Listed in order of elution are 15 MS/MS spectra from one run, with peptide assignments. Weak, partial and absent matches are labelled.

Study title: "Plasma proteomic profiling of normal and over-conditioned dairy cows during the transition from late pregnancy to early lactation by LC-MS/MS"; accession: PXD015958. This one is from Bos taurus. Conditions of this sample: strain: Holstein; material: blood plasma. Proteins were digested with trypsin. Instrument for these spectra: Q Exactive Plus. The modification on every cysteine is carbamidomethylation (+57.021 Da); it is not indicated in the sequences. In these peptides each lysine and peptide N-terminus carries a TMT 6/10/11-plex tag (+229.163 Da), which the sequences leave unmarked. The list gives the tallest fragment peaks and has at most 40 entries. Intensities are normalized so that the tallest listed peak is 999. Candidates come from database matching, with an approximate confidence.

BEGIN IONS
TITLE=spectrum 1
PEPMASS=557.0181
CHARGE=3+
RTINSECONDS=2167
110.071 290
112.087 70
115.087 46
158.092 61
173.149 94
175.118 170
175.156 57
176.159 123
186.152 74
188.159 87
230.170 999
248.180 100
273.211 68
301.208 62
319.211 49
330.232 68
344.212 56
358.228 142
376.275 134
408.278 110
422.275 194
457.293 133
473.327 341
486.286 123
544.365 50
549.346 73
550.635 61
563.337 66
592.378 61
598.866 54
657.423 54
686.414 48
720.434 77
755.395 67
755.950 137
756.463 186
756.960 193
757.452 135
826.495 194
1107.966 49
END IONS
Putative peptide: QQKPRLERR
Match confidence: tentative
Alternative assignments: none
Matched peaks: {"112.087": "R-NH3 immonium", "158.092": "y1-NH3", "175.118": "y1", "230.170": "intact tag", "330.232": "a1", "358.228": "b1", "422.275": "b3++", "486.286": "b2", "592.378": "y7++", "826.495": "y6"}

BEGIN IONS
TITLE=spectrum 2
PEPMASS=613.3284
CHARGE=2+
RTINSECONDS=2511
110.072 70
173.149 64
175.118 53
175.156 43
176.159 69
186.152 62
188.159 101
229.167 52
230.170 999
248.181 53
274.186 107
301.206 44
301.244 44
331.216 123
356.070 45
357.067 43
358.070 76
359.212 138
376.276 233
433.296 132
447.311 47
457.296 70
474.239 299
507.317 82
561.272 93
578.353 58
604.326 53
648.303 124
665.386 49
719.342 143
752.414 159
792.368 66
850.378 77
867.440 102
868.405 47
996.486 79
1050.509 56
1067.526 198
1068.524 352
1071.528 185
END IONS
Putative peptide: EDSSAMK
Match confidence: firm
Alternative assignments: none
Matched peaks: {"230.170": "intact tag", "331.216": "a1", "359.212": "b1", "376.276": "y1", "474.239": "b2", "507.317": "y2", "561.272": "b3", "578.353": "y3", "604.326": "precursor-H2O++", "648.303": "b4", "665.386": "y4", "719.342": "b5", "752.414": "y5", "850.378": "b6", "867.440": "y6"}

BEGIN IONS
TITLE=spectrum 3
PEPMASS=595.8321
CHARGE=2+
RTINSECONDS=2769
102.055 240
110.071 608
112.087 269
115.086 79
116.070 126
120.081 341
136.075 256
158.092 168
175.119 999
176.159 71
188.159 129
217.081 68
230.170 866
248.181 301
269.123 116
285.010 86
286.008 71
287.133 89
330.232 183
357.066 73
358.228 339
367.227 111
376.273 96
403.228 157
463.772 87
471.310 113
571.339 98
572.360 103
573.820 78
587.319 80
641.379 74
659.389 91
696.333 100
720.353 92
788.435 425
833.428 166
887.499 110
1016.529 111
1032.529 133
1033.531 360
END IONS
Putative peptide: QLTSEVER
Match confidence: firm
Alternative assignments: none
Matched peaks: {"102.055": "E immonium", "112.087": "R-NH3 immonium", "158.092": "y1-NH3", "175.119": "y1", "217.081": "internal SE", "230.170": "intact tag", "287.133": "y2-NH3", "330.232": "a1", "358.228": "b1", "403.228": "y3", "471.310": "b2", "572.360": "b3", "587.319": "precursor-NH3++", "641.379": "b4-H2O", "659.389": "b4", "720.353": "y6", "788.435": "b5", "833.428": "y7", "887.499": "b6", "1016.529": "b7"}

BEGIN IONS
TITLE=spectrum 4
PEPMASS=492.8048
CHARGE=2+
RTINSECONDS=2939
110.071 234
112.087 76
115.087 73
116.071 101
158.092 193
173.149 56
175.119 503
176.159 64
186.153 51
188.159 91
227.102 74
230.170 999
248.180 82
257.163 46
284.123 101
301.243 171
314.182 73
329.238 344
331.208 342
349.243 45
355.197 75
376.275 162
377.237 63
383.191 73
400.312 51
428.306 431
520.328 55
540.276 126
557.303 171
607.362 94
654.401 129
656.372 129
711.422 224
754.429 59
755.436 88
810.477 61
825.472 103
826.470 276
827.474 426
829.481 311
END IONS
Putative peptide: VVPEGVR
Match confidence: firm
Alternative assignments: none
Matched peaks: {"112.087": "R-NH3 immonium", "158.092": "y1-NH3", "175.119": "y1", "227.102": "internal PE", "230.170": "intact tag", "257.163": "y2-NH3", "284.123": "internal PEG", "301.243": "a1", "314.182": "y3-NH3", "329.238": "b1", "331.208": "y3", "383.191": "internal VPEG", "400.312": "a2", "428.306": "b2", "540.276": "y5-NH3", "557.303": "y5", "654.401": "b4", "656.372": "y6", "711.422": "b5"}

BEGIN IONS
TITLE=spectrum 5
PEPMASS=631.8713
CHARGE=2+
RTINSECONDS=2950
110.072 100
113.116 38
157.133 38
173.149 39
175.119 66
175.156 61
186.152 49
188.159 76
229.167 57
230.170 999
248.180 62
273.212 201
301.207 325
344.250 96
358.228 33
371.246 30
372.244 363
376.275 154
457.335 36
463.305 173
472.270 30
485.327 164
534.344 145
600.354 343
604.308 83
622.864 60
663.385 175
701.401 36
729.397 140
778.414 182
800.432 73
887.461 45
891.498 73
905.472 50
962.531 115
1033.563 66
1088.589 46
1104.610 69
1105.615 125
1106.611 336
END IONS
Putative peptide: AALEEGSK
Match confidence: speculative
Alternative assignments: AAELEGSK, speculative
Two adjacent residues could be the other way round.
Matched peaks, taking the likeliest candidate: {"230.170": "intact tag", "273.212": "a1", "301.207": "b1", "344.250": "a2", "372.244": "b2", "376.275": "y1", "457.335": "a3", "463.305": "y2", "485.327": "b3", "622.864": "precursor-H2O++", "778.414": "y5", "800.432": "b6", "887.461": "b7", "891.498": "y6", "962.531": "y7"}

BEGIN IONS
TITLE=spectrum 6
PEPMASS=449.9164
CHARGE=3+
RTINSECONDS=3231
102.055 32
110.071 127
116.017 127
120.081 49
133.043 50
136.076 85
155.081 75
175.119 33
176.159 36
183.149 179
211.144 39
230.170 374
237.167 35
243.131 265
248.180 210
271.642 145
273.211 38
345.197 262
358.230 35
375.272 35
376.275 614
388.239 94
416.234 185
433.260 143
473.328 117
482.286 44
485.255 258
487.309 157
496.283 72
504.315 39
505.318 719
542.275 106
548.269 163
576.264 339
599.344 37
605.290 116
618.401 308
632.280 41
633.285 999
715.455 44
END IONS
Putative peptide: DACGPLEK
Match confidence: firm
Alternative assignments: none
Matched peaks: {"102.055": "E immonium", "133.043": "C(cam) immonium", "155.081": "internal GP", "183.149": "internal PL-CO", "211.144": "internal PL", "230.170": "intact tag", "345.197": "b1", "358.230": "y4++", "376.275": "y1", "388.239": "a2", "416.234": "b2", "487.309": "y2-H2O", "505.318": "y2", "548.269": "a3", "576.264": "b3", "605.290": "a4", "618.401": "y3", "633.285": "b4", "715.455": "y4"}

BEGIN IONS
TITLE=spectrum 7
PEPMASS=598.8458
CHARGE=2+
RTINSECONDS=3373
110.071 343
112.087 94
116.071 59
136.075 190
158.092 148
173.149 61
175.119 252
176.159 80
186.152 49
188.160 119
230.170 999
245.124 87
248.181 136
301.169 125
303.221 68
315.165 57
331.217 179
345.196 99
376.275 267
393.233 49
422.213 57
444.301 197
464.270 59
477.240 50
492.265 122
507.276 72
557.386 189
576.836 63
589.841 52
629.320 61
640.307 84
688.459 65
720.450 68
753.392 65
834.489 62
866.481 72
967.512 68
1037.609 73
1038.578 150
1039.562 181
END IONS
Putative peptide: TIIYGSTGR
Match confidence: fair
Alternative assignments: none
Matched peaks: {"112.087": "R-NH3 immonium", "136.075": "Y immonium", "158.092": "y1-NH3", "175.119": "y1", "230.170": "intact tag", "303.221": "a1", "331.217": "b1", "444.301": "b2", "477.240": "y5", "557.386": "b3", "589.841": "precursor-H2O++", "640.307": "y6", "720.450": "b4", "753.392": "y7", "866.481": "y8"}

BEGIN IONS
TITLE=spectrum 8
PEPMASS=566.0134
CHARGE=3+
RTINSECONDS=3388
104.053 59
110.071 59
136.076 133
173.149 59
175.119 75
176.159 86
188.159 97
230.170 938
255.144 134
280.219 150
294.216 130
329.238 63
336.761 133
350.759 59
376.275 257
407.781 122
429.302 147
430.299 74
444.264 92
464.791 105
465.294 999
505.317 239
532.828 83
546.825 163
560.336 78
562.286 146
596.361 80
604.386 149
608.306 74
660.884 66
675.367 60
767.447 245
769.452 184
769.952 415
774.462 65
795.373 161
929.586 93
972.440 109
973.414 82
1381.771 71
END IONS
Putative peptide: KINDYVEK
Match confidence: firm
Alternative assignments: none
Matched peaks: {"136.076": "Y immonium", "230.170": "intact tag", "294.216": "b1++", "350.759": "b2++", "376.275": "y1", "407.781": "b3++", "465.294": "b4++", "505.317": "y2", "546.825": "b5++", "560.336": "precursor-NH3+++", "596.361": "b6++", "604.386": "y3", "660.884": "b7++", "767.447": "y4", "929.586": "b4"}

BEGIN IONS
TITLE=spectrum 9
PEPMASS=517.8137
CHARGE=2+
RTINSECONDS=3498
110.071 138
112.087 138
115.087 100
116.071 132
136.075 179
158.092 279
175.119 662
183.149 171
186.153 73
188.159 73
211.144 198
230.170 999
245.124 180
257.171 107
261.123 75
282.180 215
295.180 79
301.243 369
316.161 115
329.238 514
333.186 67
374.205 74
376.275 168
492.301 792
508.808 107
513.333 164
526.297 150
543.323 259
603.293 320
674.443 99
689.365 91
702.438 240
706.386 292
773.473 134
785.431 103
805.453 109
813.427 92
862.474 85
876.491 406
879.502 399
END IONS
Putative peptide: VYPLASR
Match confidence: firm
Alternative assignments: none
Matched peaks: {"112.087": "R-NH3 immonium", "136.075": "Y immonium", "158.092": "y1-NH3", "175.119": "y1", "183.149": "internal PL-CO", "211.144": "internal PL", "230.170": "intact tag", "245.124": "y2-NH3", "261.123": "internal YP", "282.180": "internal PLA", "301.243": "a1", "316.161": "y3-NH3", "329.238": "b1", "333.186": "y3", "374.205": "internal YPL", "492.301": "b2", "508.808": "precursor-H2O++", "526.297": "y5-NH3", "543.323": "y5", "674.443": "a4", "689.365": "y6-NH3", "702.438": "b4", "706.386": "y6", "773.473": "b5"}

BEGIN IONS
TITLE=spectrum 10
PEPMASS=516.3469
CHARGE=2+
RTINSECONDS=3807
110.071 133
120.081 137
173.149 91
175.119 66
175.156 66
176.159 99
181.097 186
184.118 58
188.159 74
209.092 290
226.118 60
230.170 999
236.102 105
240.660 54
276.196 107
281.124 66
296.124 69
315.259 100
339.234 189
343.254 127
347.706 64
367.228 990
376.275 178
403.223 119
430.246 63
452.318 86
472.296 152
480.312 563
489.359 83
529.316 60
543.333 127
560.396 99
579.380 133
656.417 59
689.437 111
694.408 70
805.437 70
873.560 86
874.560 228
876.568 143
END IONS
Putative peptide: no reliable match

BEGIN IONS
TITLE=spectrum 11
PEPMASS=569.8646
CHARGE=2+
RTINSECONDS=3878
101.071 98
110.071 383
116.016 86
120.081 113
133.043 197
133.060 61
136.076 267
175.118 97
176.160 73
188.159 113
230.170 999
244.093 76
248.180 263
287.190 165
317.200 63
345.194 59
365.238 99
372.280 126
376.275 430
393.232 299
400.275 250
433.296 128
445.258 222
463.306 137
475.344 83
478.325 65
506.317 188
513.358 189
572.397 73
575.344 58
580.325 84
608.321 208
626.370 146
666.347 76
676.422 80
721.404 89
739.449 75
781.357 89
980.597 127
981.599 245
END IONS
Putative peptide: no reliable match

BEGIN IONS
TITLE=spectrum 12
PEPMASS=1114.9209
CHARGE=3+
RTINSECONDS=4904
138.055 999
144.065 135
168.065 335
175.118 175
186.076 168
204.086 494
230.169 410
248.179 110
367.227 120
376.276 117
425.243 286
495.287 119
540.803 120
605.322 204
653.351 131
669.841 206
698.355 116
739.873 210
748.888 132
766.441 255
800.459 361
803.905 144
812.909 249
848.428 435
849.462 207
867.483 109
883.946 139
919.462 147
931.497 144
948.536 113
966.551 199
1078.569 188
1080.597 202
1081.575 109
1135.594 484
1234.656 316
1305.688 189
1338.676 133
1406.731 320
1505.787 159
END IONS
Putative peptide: HQGTITVNEEGTQAAAVTAVGFMPLSTQVR
Match confidence: firm
Alternative assignments: none
Matched peaks: {"175.118": "y1", "230.169": "intact tag", "367.227": "b1", "425.243": "b6-H2O++", "495.287": "b2", "540.803": "b8++", "605.322": "b9++", "653.351": "b4", "669.841": "b10++", "698.355": "b11++", "739.873": "b12-H2O++", "748.888": "b12++", "766.441": "b5", "800.459": "y7", "803.905": "b13-H2O++", "812.909": "b13++", "848.428": "b14++", "849.462": "b6-H2O", "867.483": "b6", "883.946": "b15++", "919.462": "b16++", "931.497": "y8", "948.536": "b7-H2O", "966.551": "b7", "1078.569": "y9", "1080.597": "b8", "1135.594": "y10", "1234.656": "y11", "1305.688": "y12", "1338.676": "b10", "1406.731": "y13", "1505.787": "y14"}

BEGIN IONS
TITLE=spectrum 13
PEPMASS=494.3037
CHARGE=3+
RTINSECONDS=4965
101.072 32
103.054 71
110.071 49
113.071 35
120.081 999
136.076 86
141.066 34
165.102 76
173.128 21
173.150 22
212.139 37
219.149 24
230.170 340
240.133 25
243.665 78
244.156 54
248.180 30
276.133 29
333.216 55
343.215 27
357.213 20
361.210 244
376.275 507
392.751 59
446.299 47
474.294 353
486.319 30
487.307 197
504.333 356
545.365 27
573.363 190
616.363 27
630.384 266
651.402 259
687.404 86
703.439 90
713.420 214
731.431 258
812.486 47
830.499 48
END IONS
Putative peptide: MLVGTVFQK
Match confidence: firm
Alternative assignments: none
Matched peaks: {"101.072": "Q immonium", "120.081": "F immonium", "230.170": "intact tag", "244.156": "y2-NH3++", "276.133": "internal FQ", "333.216": "a1", "357.213": "internal VGTV", "361.210": "b1", "376.275": "y1", "446.299": "a2", "474.294": "b2", "486.319": "y2-H2O", "487.307": "y2-NH3", "504.333": "y2", "545.365": "a3", "573.363": "b3", "630.384": "b4", "651.402": "y3", "703.439": "a5", "713.420": "b5-H2O", "731.431": "b5", "812.486": "b6-H2O", "830.499": "b6"}

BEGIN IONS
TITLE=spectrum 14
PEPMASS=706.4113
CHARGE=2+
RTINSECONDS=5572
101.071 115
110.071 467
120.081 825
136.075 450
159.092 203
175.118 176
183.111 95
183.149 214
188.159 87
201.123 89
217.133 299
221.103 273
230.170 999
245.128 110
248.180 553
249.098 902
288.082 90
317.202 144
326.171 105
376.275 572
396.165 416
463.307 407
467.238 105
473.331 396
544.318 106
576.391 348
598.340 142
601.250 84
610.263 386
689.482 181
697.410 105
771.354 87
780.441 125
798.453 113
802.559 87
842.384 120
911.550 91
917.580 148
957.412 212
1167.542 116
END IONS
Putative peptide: none found

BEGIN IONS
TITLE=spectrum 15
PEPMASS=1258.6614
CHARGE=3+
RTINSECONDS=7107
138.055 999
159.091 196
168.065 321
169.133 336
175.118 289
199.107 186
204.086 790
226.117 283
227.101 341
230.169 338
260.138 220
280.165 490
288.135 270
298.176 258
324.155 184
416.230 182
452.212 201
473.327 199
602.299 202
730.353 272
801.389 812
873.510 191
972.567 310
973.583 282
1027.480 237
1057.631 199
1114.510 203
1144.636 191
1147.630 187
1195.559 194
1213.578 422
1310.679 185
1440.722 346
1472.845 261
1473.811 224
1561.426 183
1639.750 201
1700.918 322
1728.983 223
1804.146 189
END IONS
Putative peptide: ADGEQAPESVPQPAGPEALEVTLNSPFLLAVLER
Match confidence: good
Alternative assignments: none
Matched peaks: {"175.118": "y1", "226.117": "internal PAG", "230.169": "intact tag", "416.230": "b2", "452.212": "internal PAGPE", "602.299": "b4", "730.353": "b5", "801.389": "b6", "1027.480": "b8", "1057.631": "y9", "1114.510": "b9", "1195.559": "b10-H2O", "1213.578": "b10", "1472.845": "y13", "1700.918": "y15"}